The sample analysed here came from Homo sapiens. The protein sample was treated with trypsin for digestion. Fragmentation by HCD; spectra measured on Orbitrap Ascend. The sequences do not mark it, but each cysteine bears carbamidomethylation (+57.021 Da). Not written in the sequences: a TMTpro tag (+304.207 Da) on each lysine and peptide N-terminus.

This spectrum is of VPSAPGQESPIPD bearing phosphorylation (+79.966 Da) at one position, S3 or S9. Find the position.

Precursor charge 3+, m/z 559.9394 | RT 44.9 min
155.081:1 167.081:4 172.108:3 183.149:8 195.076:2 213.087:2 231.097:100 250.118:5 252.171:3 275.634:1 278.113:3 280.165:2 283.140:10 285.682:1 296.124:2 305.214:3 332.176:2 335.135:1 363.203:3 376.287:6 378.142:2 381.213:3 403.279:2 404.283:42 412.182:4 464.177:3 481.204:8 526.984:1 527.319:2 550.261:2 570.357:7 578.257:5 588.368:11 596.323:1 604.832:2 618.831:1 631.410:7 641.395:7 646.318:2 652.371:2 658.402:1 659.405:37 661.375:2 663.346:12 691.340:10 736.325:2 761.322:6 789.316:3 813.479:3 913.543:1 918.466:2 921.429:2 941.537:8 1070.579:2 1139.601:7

Modification at S9 explains b3 at 588.368, b4 at 659.405 and b7 at 941.537; modification at S3 does not. S9 is the site: VPSAPGQES(+79.97)PIPD.

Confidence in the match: 99%
Peak annotations:
ion	m/z
y2	231.097
b1	404.283
b4	659.405
b3	588.368
int PGQ	283.140
b7	941.537
b3-H2O	570.357
b9-H3PO4	1139.601
a4	631.410
b4-H2O	641.395
a1	376.287
int PGQE	412.182
b6	813.479
tag ion	305.214
b8	1070.579
int S(+79.97)PI	378.142
y9-H3PO4	921.429
y2-H2O	213.087
int PG	155.081
a7	913.543